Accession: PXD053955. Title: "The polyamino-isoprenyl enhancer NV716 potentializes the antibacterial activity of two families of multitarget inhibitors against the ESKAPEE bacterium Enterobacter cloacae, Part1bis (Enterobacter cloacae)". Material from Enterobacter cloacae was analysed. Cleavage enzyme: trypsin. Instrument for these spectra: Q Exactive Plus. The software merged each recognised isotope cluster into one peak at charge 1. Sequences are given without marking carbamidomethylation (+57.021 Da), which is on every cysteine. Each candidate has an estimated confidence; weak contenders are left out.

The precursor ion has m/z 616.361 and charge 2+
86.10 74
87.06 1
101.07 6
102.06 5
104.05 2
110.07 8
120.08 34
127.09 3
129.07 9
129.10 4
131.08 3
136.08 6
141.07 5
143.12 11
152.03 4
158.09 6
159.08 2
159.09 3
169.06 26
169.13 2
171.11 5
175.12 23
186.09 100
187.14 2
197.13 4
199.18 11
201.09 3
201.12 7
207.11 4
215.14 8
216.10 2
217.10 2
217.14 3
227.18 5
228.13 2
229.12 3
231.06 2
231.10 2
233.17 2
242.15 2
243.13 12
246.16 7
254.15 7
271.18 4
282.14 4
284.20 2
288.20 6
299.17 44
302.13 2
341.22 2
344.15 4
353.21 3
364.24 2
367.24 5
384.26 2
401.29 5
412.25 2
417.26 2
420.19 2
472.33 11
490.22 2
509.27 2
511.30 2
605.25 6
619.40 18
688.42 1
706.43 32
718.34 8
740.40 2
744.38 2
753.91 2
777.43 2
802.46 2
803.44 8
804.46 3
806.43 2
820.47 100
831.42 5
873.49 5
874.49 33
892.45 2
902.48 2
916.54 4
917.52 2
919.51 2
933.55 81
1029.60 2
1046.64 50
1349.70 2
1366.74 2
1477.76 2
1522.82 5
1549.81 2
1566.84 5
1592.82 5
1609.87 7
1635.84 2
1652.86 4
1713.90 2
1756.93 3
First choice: GQLLNSFALLR - 99%
Modified residues: none | Chemical formula: C56H94N16O15 | Bond coverage: 9 of 10 | Precursor neutral mass: 1230.707 Da
Annotation: 86.10 is L/I immonium | 87.06 is N immonium | 101.07 is Q immonium | 120.08 is F immonium | 158.09 is a2+ | 169.06 is b2-NH3+ | 175.12 is y1+ | 186.09 is b2+ | 199.18 is int. LL-CO | 227.18 is int. LL | 228.13 is int. LN | 242.15 is int. QL | 271.18 is a3+ | 282.14 is b3-NH3+ | 288.20 is y2+ | 299.17 is b3+ | 341.22 is int. LLN | 384.26 is y3-NH3+ | 401.29 is y3+ | 412.25 is b4+ | 420.19 is int. NSFA | 472.33 is y4+ | 509.27 is b5-NH3+ | 619.40 is y5+ | 688.42 is y6-H2O+ | 706.43 is y6+ | 802.46 is y7-H2O+ | 803.44 is y7-NH3+ | 820.47 is y7+ | 916.54 is y8-NH3+ | 933.55 is y8+ | 1046.64 is y9+